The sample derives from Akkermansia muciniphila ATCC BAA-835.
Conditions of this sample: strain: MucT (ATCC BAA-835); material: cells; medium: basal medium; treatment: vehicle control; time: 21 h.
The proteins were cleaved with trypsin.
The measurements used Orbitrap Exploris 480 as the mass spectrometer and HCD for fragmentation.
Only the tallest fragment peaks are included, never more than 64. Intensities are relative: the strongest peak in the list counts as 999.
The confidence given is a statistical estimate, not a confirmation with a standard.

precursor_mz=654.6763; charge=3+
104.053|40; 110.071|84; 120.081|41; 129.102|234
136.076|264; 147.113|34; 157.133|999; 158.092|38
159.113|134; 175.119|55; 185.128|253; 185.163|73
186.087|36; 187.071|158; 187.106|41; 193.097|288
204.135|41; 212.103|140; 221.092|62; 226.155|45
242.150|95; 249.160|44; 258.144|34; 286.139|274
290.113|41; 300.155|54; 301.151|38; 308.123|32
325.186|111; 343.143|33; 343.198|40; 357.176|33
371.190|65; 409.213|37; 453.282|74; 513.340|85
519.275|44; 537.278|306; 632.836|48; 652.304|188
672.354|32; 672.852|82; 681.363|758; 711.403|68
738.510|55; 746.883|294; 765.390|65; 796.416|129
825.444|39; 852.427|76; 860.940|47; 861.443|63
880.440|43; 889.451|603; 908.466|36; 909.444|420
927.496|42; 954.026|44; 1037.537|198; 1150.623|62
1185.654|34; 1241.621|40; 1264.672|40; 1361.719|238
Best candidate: AIGEVMPNLKGSLN[Deamidated]GASFR, 99%
Explained intensity: 76%
Bonds covered: 14 of 18
Protein: Glyceraldehyde-3-phosphate dehydrogenase (Amuc_1417, B2UKW7)
Residues: 214-232
Residues whose order the peaks leave open: A1-I2, G15-F18
Peak annotations:
* 175.119 = y1+
* 537.278 = y5+
* 652.304 = y6+
* 765.390 = y7+
* 852.427 = y8+
* 909.444 = y9+
* 1037.537 = y10+
* 519.275 = y10++
* 1150.623 = y11+
* 1264.672 = y12+
* 632.836 = y12++
* 1361.719 = y13+
* 681.363 = y13++
* 746.883 = y14++
* 796.416 = y15++
* 860.940 = y16++
* 889.451 = y17++
* 185.128 = b2+
* 242.150 = b3+
* 371.190 = b4+
* 158.092 = y1-NH3+
* 672.354 = y13-H2O++
* 672.852 = y13-NH3++
* 880.440 = y17-H2O++
* 157.133 = a2+
* 343.198 = a4+
* 187.071 = internal GE
* 212.103 = internal PN
* 258.144 = internal GSL
* 286.139 = internal GEV
* 300.155 = internal IGE
* 325.186 = internal PNL
* 343.143 = internal MPN
* 357.176 = internal LN[Deamidated]GA
* 453.282 = internal PNLK
* 104.053 = M immonium
* 120.081 = F immonium
* 861.443 = y16++ M+1